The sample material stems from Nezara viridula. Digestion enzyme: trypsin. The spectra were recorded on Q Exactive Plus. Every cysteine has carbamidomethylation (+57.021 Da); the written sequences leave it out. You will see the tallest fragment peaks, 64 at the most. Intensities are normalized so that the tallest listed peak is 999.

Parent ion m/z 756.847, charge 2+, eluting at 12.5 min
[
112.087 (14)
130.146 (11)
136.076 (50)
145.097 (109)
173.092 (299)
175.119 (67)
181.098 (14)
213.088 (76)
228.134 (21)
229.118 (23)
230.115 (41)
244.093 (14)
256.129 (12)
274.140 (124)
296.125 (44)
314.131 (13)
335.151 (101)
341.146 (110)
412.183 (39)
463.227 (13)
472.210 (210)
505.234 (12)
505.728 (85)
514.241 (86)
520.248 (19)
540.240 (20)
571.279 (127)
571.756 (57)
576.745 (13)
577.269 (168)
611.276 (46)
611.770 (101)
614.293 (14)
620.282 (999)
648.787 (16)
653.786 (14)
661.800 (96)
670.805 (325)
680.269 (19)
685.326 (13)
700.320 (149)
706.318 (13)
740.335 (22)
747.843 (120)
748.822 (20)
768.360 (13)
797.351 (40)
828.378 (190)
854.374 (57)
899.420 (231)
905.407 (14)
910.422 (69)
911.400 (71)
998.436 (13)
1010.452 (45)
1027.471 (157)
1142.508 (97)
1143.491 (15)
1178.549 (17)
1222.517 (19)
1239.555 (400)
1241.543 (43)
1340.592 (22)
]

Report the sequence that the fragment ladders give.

The uncharged mass of the precursor at m/z 756.847 (2+) is 1511.679 Da.

The y-ion series, read from the C-terminus, with a start of 19.018 (water plus a proton):
y1 175.119: +156.101 = R
y2 335.151: +160.032 = C(+57.02)
y3 472.210: +137.059 = H
y4 571.279: +99.069 = V
y5 700.320: +129.041 = E
y6 828.378: +128.058 = Q
y7 899.420: +71.042 = A
y8 1027.471: +128.051 = Q
y9 1142.508: +115.037 = D
y10 1239.555: +97.047 = P
y11 1340.592: +101.037 = T
From the final y ion to the full peptide (MH+): 172.09 = a gap, perhaps A + T

b series from the N-terminal end, starting value H+ (1.007):
b2 173.092: +172.085 = a gap, perhaps A + T
b3 274.140: +101.048 = T
b? 1178.549: +904.409 = a gap that this step does not resolve
Remainder from the last b ion to MH+ minus water: 316.13 = a gap, perhaps C(+57.02) + R

Reading, N- to C-terminus: [172.085 Da]TPDQAQEVHCR (unresolved stretches are given as masses).

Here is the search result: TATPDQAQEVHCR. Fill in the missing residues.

Gap 172.085 -> TA (172.085)
Calculated mass 1511.679 Da; observed 1511.679 Da.

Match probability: 99%
Assignments: {"y_10 2+": 620.28, "y_10": 1239.56, "y_11 2+": 670.81, "b_2": 173.09, "y_7": 899.42, "y_3": 472.21, "y_6": 828.38, "y_8": 1027.47, "y_5": 700.32, "y_4": 571.28, "b_3": 274.14, "precursor-H2O 2+": 747.84, "int PDQ": 341.15, "a_2": 145.10, "y_10-NH3 2+": 611.77, "y_2": 335.15, "y_9": 1142.51, "y_11-H2O 2+": 661.80, "y_8 2+": 514.24, "y_8-NH3 2+": 505.73, "int PD": 213.09, "y_1": 175.12, "y_9 2+": 571.76, "y_10-H2O 2+": 611.28, "y_8-NH3": 1010.45, "int PDQA": 412.18, "int EV": 229.12, "y_11": 1340.59, "int PDQAQ": 540.24, "b_11": 1178.55, "int DQ": 244.09, "immonium R-NH3": 112.09, "y_12 2+": 706.32, "b_3-H2O": 256.13, "y_8-H2O 2+": 505.23}